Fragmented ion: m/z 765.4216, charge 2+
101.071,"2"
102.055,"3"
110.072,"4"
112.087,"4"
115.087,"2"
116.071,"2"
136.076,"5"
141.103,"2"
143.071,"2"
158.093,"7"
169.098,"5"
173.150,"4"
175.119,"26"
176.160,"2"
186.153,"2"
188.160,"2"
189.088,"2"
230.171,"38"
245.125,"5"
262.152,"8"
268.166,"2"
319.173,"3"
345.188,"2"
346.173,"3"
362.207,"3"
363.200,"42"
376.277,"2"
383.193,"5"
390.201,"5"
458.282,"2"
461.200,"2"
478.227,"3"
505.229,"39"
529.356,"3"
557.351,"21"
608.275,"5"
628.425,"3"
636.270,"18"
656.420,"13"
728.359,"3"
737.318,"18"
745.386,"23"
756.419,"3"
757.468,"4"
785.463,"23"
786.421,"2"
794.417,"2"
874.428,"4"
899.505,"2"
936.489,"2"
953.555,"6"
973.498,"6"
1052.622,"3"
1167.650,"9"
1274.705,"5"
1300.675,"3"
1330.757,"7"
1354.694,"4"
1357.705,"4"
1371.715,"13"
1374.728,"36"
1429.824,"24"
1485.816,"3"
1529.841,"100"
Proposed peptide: (tmt)-VK(succ)VEPAVDTSR
Probability correct: 90%
Mods: a TMT 6/10/11-plex tag on the N-terminus and succinylation on K2 | Precursor mass error: -0.9 ppm | Explained intensity: 61% | Backbone bonds with an ion: 8 of 10 | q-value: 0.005 | Organism: Homo sapiens
Fragment matches: precursor at 1529.841, y3 at 363.200, cleaved tag at 230.171, y1 at 175.119, y7 at 745.386, b4 at 785.463, b2 at 557.351, b3 at 656.420, b8 at 1167.650, y2 at 262.152, y1-NH3 at 158.093, b6 at 953.555, y9 at 973.498, y2-NH3 at 245.125, int. PAVD at 383.193, a4 at 757.468, Imm-R-NH3 at 112.087, y8 at 874.428, a2 at 529.356, precursor-H2O^2 at 756.419, a3 at 628.425, y7-NH3 at 728.359, y4 at 478.227, Imm-E at 102.055, y3-NH3 at 346.173, b7 at 1052.622, y3-H2O at 345.188, y4-NH3 at 461.200, int. PAV at 268.166

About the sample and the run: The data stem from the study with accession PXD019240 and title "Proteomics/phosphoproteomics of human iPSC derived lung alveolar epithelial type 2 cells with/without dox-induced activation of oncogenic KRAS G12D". The sample was taken from Homo sapiens. Sample conditions: strain: iPSC line with NKX2-1 GFP and SFTPC tdTomato reporters; material: iPSC-derived alveolar epithelial type 2 cells; genotype: doxycycline-inducible KRAS G12D in AAVS1; extract: whole proteome; tmt mix: doxycycline vs vehicle. The digestion used trypsin. What were the spectra measured on? Q Exactive HF-X. Charge deconvolution was applied to those fragments whose charge was readable.